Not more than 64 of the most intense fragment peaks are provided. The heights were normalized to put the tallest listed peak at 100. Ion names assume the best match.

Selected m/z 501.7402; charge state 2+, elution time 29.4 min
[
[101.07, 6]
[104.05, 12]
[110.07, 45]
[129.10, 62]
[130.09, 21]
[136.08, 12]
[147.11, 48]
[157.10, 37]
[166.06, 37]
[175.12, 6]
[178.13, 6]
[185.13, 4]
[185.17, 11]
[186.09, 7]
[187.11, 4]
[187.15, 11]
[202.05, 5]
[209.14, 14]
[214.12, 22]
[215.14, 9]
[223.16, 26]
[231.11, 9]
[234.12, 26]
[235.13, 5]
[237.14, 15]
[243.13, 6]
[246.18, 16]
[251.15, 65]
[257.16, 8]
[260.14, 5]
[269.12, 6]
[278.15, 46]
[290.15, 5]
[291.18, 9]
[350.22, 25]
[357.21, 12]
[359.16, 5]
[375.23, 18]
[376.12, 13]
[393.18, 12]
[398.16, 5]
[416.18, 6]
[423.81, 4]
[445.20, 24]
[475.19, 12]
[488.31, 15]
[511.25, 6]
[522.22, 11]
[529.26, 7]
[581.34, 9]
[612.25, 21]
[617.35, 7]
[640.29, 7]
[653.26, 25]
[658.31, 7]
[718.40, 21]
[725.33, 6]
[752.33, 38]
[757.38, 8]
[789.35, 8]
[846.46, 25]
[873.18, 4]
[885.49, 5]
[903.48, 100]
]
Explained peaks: 147.11 is y1 +K, 278.15 is y2 +M, 393.18 is y3 +D, 522.22 is y4 +E, 653.26 is y5 +M, 752.33 is y6 +V, 445.20 is y7++ +H, 251.15 is b2 +LH, 350.22 is b3 +V, 725.33 is b6 +MED, 129.10 is y1-H2O, 130.09 is y1-NH3, 260.14 is y2-H2O, 223.16 is a2, 376.12 is internal MED, 475.19 is internal VMED, 104.05 is immonium M, 110.07 is immonium H
Peptide: LHVMEDMK
Assignment confidence: 99%
Mods: none
Formula: C42H71N11O13S2
Theoretical neutral mass: 1001.4674 Da
Precursor error: -1.6 ppm
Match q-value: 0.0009
Cleavage: one end was not made by the enzyme
Residues the ladder does not order: none

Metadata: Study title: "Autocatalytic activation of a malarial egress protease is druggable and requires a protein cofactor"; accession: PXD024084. The analysed material came from Plasmodium falciparum 3D7. Recorded for this sample: material: schizonts (in human erythrocytes); extract: anti-HA immunoprecipitate, SDS-PAGE gel band; fraction: gel band J. The digest was prepared with trypsin. The peptide ions were fragmented by HCD; the mass spectrometer was Orbitrap Fusion Lumos.